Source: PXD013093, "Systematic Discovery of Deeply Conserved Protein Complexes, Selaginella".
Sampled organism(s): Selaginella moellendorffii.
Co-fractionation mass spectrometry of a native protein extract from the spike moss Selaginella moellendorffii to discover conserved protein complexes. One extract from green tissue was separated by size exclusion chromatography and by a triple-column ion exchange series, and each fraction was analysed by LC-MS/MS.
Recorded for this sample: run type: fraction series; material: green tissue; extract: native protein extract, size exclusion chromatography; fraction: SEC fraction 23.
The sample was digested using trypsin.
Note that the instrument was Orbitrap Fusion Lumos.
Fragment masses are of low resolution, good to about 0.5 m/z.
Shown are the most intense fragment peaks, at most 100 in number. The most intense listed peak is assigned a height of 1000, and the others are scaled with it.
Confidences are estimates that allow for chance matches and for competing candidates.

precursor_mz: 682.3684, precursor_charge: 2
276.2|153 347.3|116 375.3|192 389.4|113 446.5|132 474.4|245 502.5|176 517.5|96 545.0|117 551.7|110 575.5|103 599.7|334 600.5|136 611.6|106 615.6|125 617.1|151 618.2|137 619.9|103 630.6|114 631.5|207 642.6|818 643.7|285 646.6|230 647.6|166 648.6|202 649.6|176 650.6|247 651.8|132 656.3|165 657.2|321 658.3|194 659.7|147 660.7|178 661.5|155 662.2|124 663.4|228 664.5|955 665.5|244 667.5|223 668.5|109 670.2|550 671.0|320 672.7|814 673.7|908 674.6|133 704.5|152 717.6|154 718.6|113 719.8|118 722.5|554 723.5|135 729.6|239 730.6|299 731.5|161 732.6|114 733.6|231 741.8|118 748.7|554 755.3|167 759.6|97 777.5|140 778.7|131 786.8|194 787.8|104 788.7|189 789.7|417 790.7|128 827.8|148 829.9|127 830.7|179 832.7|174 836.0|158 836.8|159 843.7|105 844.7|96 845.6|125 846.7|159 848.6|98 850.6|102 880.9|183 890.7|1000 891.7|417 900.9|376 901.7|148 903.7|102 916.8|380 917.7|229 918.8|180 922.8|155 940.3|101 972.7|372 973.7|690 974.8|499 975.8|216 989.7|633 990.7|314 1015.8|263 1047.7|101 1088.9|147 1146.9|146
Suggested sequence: AGFVVTM(ox)PDLVAK, very high, 99%
Formula: C62H102N14O18S
Error: +0.4 ppm
Share of listed intensity explained: 28%
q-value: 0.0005
Order not shown by the fragments: A1-F3, P8-L10, V11-K13
Ion assignments: [(890.7, "y8"), (673.7, "precursor-H2O^2"), (642.6, "y6"), (989.7, "y9"), (722.5, "b7"), (891.7, "y8 M+1"), (789.7, "y7"), (990.7, "y9 M+1"), (643.7, "y6 M+1"), (474.4, "b5"), (276.2, "b3"), (704.5, "b7-H2O"), (1088.9, "y10"), (723.5, "b7 M+1"), (446.5, "a5"), (790.7, "y7 M+1"), (575.5, "b6"), (1047.7, "b10")]